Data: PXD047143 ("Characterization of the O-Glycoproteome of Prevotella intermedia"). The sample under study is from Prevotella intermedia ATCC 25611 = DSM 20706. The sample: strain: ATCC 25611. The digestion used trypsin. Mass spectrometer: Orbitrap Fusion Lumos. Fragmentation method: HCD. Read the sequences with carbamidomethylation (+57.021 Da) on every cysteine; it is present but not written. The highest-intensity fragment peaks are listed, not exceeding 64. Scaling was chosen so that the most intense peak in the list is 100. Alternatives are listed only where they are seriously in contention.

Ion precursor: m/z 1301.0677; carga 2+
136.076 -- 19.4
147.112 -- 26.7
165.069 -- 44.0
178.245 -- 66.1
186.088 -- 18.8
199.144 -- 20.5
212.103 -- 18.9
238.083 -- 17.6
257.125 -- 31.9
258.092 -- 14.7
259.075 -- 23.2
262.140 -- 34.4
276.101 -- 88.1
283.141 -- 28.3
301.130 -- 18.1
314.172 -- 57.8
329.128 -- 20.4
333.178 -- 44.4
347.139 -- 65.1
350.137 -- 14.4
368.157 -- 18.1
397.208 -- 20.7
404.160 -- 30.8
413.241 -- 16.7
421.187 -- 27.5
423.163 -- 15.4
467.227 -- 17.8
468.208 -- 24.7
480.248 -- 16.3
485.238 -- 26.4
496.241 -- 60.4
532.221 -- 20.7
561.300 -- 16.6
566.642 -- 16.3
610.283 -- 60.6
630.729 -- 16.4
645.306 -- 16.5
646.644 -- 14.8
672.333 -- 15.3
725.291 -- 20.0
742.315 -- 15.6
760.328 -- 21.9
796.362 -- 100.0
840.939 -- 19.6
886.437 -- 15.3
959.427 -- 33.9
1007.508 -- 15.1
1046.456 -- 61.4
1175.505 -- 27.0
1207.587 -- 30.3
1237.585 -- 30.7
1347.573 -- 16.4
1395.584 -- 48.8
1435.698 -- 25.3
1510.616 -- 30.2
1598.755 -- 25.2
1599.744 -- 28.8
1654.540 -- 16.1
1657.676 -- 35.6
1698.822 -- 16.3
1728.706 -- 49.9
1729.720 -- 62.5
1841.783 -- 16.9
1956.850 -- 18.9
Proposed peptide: M[Oxidation]QAGQLDIAFDGYESYWNYADK
Probability: 99%
Modified residues: oxidation on M1; Chemical formula: C117H161N27O39S; Calculated mass: 2600.1166 Da; Intensity explained: 62%; Backbone bonds with an ion: 19 of 21; From protein: Exodeoxyribonuclease III (xth, A0A0H5B0A6); Location: 38-59; Species: Prevotella intermedia; Neutral mass: 2600.121 Da
Assigned peaks: 136.076 is Imm-Y | 147.112 is y1 | 186.088 is int GQ | 212.103 is b2-CH4SO | 257.125 is int QAG | 258.092 is b2-H2O | 259.075 is b2-NH3 | 262.140 is y2 | 276.101 is b2 | 283.141 is b3-CH4SO | 301.130 is int WN | 329.128 is b3-H2O | 333.178 is y3 | 347.139 is b3 | 350.137 is int GYE | 404.160 is b4 | 496.241 is y4 | 532.221 is b5 | 610.283 is y5 | 645.306 is b6 | 742.315 is b7-H2O | 760.328 is b7 | 796.362 is y6 | 959.427 is y7 | 1046.456 is y8 | 1175.505 is y9 | 1395.584 is y11 | 1510.616 is y12 | 1657.676 is y13 | 1728.706 is y14 | 1729.720 is y14 13C | 1841.783 is y15 | 1956.850 is y16
Further peaks fit a co-eluting peptide: VVDVTTNSSVYDITTSEEVDWLK [z=2] - 199.144 is b2 | 314.172 is b3 | 413.241 is b4 | 561.300 is y4 | 1207.587 is y10 | 1435.698 is y12 | 1598.755 is y13